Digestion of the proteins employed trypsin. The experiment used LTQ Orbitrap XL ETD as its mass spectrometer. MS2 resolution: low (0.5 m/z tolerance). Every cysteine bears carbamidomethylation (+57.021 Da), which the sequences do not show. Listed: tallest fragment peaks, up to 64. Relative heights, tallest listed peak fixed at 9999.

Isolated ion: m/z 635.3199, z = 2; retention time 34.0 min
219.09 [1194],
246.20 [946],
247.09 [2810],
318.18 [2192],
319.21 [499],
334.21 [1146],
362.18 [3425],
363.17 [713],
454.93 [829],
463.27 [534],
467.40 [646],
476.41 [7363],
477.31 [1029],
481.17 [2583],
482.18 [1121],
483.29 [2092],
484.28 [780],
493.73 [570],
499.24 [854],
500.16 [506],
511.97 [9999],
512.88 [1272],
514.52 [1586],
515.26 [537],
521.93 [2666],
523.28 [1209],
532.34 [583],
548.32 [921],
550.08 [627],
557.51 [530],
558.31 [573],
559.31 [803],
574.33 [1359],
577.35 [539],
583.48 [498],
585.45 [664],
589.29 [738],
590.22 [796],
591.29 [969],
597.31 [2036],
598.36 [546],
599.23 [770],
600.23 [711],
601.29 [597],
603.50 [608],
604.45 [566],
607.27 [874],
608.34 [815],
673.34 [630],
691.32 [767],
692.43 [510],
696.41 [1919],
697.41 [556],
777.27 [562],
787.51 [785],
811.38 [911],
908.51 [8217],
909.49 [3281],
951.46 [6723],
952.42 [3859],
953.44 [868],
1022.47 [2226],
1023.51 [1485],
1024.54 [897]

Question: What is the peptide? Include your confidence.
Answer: {"[-17.0265]-QLHPDVNPNPR": "99%"}

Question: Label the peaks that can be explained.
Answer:
m/z 334.21: a3
m/z 362.18: b3
m/z 363.17: b3 13C
m/z 454.93: y8(2+)
m/z 483.29: y4
m/z 484.28: y4 13C
m/z 523.28: y9(2+)
m/z 548.32: b10(2+)
m/z 574.33: b5
m/z 597.31: y5
m/z 598.36: y5 13C
m/z 673.34: b6
m/z 696.41: y6
m/z 697.41: y6 13C
m/z 787.51: b7
m/z 811.38: y7
m/z 908.51: y8
m/z 909.49: y8 13C

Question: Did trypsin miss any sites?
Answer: Missed cleavages: none.